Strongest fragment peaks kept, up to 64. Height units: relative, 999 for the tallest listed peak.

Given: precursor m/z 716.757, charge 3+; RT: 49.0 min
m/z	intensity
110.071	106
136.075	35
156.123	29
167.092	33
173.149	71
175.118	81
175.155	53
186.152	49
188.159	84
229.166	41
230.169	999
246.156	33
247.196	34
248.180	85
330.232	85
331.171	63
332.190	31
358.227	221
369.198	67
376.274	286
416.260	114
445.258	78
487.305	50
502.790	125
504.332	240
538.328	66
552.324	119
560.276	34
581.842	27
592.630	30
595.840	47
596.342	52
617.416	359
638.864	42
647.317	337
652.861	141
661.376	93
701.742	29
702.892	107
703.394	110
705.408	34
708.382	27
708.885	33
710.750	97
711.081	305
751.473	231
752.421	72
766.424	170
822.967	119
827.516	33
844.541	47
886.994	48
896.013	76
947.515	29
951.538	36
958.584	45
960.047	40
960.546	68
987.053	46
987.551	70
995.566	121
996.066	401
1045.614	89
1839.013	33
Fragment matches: [(376.274, "y1 +K(+229.16)"), (504.332, "y2 +Q"), (617.416, "y3 +L"), (844.541, "y5 +QV"), (958.584, "y6 +N"), (1045.614, "y7 +S"), (751.473, "y9++ +K(+229.16)V"), (896.013, "y12++ +SSD"), (358.227, "b1 +(+229.16)-Q"), (445.258, "b2 +S"), (647.317, "b4 +SD"), (502.790, "b5++ +K(+229.16)"), (552.324, "b6++ +V"), (595.840, "b7++ +S"), (652.861, "b8++ +N"), (766.424, "b10++ +QV"), (822.967, "b11++ +L"), (886.994, "b12++ +Q"), (487.305, "y2-NH3"), (827.516, "y5-NH3"), (987.551, "b5-NH3"), (708.382, "b9-NH3++"), (330.232, "a1"), (710.750, "prec-H2O+++"), (711.081, "prec-NH3+++"), (230.169, "tag ion"), (596.342, "b7++ isotope"), (708.885, "b9-NH3++ isotope")]
Proposed sequence: (+229.16)-QSSDK(+229.16)VSNQVLQK(+229.16) [near certain, 99%]
Calculated monoisotopic mass: 2147.2519 Da
Intensity explained: 65%
Cleavages seen: 10 of 12
Protein's organism: Mus musculus
Precursor neutral mass: 2147.249 Da

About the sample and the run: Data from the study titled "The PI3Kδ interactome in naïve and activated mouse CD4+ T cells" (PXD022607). Taxon: Mus musculus. Experimental condition: material: CD4+ T cell blasts; extract: streptavidin affinity purification; mixed: p110δ-AviTag vs control pull-down, unstimulated vs TCR-stimulated. Peptides were generated by digestion with trypsin. The spectra come from Q Exactive Plus, and fragmentation was by HCD.